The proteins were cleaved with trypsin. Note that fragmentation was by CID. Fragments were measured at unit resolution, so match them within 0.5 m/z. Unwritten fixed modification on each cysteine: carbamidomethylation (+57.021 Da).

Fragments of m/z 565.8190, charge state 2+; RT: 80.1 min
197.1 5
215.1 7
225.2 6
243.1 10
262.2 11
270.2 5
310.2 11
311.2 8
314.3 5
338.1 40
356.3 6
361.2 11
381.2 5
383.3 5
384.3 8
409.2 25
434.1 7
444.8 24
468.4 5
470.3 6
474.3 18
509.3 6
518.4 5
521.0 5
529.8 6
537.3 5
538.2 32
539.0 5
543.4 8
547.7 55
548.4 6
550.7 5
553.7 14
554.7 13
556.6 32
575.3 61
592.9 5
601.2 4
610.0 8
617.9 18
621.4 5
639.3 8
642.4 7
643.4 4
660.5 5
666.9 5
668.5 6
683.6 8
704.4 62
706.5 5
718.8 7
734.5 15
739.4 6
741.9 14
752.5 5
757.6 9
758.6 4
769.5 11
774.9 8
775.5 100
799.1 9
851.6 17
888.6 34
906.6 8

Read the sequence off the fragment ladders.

From precursor m/z 565.8190 and charge 2+, the neutral mass comes to 1129.623 Da.

We read the y series from the C-terminus, starting from water plus a proton (19.018):
y2 262.2: +243.2 = perhaps D + K/Q, or E + N, or G + W, or R + S (order unknown)
y3 361.2: +99.0 = V
y4 474.3: +113.1 = L/I
y5 575.3: +101.0 = T
y6 704.4: +129.1 = E
y7 775.5: +71.1 = A
y8 888.6: +113.1 = L/I
Gap between the last y ion and the whole peptide (MH+): 242.0 = perhaps E + L/I, or K/Q + N (order unknown)

Reading from the N-terminal end, the b series starts at a proton (1.007):
b2 243.1: +242.1 = perhaps E + L/I, or K/Q + N (order unknown)
b3 356.3: +113.2 = L/I

That gives <gap 242.1>LAETLV<gap 243.2>; these steps do not settle the rest. Any L could be I.

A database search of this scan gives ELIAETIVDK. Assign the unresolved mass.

242.1 Da is EL, whose residues add up to 242.127.
243.2 Da is DK, whose residues add up to 243.122.
Its calculated mass is 1129.623 Da, and the precursor gives 1129.623.

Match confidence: almost certain, 99%
Explained peaks: {"775.5": "y7", "704.4": "y6", "575.3": "y5", "888.6": "y8", "556.6": "precursor-H2O^2+", "538.2": "b5-H2O", "409.2": "b4-H2O", "444.8": "y8^2+", "474.3": "y4", "262.2": "y2", "361.2": "y3", "243.1": "b2", "639.3": "b6-H2O", "215.1": "a2", "356.3": "b3", "225.2": "b2-H2O", "752.5": "b7-H2O"}